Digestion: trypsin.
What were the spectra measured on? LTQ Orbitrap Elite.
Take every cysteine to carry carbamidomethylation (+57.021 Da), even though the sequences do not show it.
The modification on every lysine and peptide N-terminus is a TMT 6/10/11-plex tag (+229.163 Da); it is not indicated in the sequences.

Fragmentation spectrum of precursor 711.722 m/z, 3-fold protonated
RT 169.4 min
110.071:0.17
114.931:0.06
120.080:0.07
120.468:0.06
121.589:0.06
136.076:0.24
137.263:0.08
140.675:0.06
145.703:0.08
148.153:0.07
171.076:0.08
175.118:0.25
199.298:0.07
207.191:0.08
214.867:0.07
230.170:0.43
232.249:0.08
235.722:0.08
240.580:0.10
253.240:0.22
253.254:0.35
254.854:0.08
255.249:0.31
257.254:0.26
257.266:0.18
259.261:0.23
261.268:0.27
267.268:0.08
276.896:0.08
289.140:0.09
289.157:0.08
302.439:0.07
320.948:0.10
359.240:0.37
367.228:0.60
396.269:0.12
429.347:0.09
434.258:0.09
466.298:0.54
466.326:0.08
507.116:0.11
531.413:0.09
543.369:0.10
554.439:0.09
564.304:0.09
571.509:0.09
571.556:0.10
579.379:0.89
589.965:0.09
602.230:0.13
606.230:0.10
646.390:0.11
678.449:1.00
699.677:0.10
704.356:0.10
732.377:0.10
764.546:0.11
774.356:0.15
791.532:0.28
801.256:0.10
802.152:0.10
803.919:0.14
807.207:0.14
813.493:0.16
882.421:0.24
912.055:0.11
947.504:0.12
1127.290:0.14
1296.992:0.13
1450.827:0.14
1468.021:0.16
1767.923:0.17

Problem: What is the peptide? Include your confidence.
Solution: HVLVILTDMSSYADALR 0.99

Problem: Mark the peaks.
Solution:
110.07: H immonium
136.08: Y immonium
175.12: y1
230.17: cleaved tag
359.24: y3
367.23: b1
396.27: b5²⁺
466.30: b2
579.38: b3
678.45: b4
791.53: b5

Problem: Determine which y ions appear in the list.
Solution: y1 and y3.